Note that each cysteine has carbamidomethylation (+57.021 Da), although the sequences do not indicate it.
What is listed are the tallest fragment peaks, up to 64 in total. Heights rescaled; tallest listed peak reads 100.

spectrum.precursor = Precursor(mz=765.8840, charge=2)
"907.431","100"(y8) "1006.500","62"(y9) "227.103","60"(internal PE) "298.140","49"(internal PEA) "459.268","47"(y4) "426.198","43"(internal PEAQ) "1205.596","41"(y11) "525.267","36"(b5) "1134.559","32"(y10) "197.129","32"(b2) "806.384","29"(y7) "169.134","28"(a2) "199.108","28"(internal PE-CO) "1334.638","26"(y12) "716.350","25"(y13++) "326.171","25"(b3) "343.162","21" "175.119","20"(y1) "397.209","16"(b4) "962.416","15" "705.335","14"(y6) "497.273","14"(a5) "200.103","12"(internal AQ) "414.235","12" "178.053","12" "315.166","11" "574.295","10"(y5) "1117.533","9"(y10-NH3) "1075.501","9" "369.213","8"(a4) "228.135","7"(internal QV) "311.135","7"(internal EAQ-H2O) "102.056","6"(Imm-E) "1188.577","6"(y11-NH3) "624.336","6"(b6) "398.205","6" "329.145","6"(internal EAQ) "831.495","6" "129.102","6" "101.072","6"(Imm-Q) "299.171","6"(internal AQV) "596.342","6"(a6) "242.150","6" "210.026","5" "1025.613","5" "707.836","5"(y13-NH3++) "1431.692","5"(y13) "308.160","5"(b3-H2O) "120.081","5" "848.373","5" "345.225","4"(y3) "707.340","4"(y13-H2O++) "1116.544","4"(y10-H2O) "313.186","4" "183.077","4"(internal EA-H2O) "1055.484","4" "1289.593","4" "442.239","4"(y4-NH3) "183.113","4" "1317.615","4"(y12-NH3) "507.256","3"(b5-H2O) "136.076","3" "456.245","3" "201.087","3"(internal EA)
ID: VPEAQVTTMDNGLR
How sure: secure
Other candidates: none close
Chemical formula: C63H107N19O23S
Explained intensity: 86%
Bond coverage: 12 of 13
Stretches of unproven order: G12-L13

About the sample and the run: The sample material stems from Macrostomum lignano. Sample conditions: strain: DV1; material: tail tissue; extract: deglycosylated. Digestion: trypsin. Fragmentation by HCD; spectra measured on Q Exactive.